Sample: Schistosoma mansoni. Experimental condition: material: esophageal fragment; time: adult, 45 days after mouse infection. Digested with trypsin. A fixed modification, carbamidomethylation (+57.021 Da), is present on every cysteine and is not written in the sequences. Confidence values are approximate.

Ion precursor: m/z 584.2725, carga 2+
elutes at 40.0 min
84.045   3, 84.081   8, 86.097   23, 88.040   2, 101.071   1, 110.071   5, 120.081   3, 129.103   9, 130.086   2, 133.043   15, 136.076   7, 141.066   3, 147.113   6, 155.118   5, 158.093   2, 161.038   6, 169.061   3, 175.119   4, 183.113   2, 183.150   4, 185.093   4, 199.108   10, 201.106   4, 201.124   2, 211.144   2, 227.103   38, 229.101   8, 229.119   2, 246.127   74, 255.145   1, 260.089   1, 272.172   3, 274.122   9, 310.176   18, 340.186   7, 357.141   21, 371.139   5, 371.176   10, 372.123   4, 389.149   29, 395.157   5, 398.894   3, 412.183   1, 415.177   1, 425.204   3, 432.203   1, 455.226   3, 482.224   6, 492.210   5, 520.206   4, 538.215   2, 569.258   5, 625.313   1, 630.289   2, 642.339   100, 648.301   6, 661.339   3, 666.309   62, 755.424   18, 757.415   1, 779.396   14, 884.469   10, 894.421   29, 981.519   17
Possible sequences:
* CIDLPSGDYK (99%)
Calculated monoisotopic mass: 1166.5278 Da; Mass error: +2.3 ppm; Matched intensity: 56%; Cleavages seen: 8 of 9; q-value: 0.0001; Protein match: Fibrillin-2-like (A0A3Q0KBG5); Position in protein: 262-271; Taxon: Schistosoma mansoni; Observed mass: 1166.530 Da; Order taken from the database: C1-I2
Ion assignments: [(147.113, "y1 +K"), (310.176, "y2 +Y"), (425.204, "y3 +D"), (482.224, "y4 +G"), (569.258, "y5 +S"), (666.309, "y6 +P"), (779.396, "y7 +L"), (894.421, "y8 +D"), (274.122, "b2 +CI"), (389.149, "b3 +D"), (129.103, "y1-H2O"), (130.086, "y1-NH3"), (648.301, "y6-H2O"), (371.139, "b3-H2O"), (133.043, "a1"), (246.127, "a2"), (183.150, "int(LP-CO)"), (185.093, "int(PS)"), (201.124, "int(ID-CO)"), (211.144, "int(LP)"), (229.119, "int(ID)"), (260.089, "int(SGD)"), (357.141, "int(PSGD)"), (520.206, "int(PSGDY)"), (84.081, "Imm-K-NH3"), (86.097, "Imm-L/I"), (88.040, "Imm-D"), (136.076, "Imm-Y")]
Probably mixed in: ANPEIPICPR/2 at m/z 583.80, with y1 175.119, y2 272.172, b4 412.183, y3 432.203, y5 642.339, y6 755.424, y7 884.469, y8 981.519